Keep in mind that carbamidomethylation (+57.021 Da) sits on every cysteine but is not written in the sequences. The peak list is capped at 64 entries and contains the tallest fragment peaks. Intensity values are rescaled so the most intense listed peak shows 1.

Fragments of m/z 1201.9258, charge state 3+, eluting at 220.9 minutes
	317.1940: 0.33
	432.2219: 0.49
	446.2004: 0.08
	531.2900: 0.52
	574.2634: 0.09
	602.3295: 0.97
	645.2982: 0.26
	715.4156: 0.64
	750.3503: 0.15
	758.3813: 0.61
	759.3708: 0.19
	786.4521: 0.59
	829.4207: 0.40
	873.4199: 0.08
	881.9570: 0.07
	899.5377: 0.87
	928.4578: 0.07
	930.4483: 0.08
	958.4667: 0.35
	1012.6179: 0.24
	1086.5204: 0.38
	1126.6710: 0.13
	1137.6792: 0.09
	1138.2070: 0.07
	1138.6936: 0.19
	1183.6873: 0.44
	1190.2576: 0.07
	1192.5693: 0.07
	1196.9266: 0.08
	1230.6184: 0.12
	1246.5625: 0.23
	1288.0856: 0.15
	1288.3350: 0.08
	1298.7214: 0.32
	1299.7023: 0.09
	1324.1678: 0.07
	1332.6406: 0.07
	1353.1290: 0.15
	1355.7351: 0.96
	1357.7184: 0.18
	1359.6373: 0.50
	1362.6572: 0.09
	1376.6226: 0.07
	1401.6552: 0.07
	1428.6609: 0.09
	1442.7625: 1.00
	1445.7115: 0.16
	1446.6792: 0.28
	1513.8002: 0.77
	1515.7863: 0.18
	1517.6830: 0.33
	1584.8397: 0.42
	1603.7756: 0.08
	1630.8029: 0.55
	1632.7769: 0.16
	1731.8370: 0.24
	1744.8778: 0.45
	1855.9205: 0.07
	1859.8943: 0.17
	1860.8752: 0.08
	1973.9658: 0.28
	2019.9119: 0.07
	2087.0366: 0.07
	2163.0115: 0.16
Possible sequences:
* SSRDQALAEQCLSALTQCAASGDGNILALAVDAAR (confidence 0.99)
Mods: only the fixed ones; Formula: C146H247N47O55S2; Precursor mass error: +3.8 ppm; Bonds covered: 29 of 34; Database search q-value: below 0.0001; Source protein: Methylmalonyl-CoA mutase, mitochondrial (Mmut, P16332); Protein's organism: Mus musculus; Observed mass: 3602.756 Da; Residues the ladder does not order: S1-D4, A33-R35
Explained peaks: 317.1940 y3; 432.2219 y4; 446.2004 b4; 531.2900 y5; 574.2634 b5; 602.3295 y6; 645.2982 b6; 715.4156 y7; 750.3503 b14-18(2+); 758.3813 b7; 786.4521 y8; 829.4207 b8; 899.5377 y9; 928.4578 y19-17(2+); 930.4483 b17(2+); 958.4667 b9; 1012.6179 y10; 1086.5204 b10; 1126.6710 y11; 1183.6873 y12; 1246.5625 b11; 1288.0856 b25-17(2+); 1298.7214 y13; 1353.1290 b26(2+); 1355.7351 y14; 1359.6373 b12; 1428.6609 b13-18; 1442.7625 y15; 1446.6792 b13; 1513.8002 y16; 1517.6830 b14; 1584.8397 y17; 1630.8029 b15; 1731.8370 b16; 1744.8778 y18; 1855.9205 y19-17; 1859.8943 b17; 1973.9658 y20; 2019.9119 b18; 2087.0366 y21

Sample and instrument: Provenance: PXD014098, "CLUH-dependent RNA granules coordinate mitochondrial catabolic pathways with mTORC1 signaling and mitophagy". The sample derives from Mus musculus. Sample conditions: material: primary hepatocytes; genotype: liver-specific Cluh knockout. Cleaved with trypsin. Acquired on Q Exactive with HCD.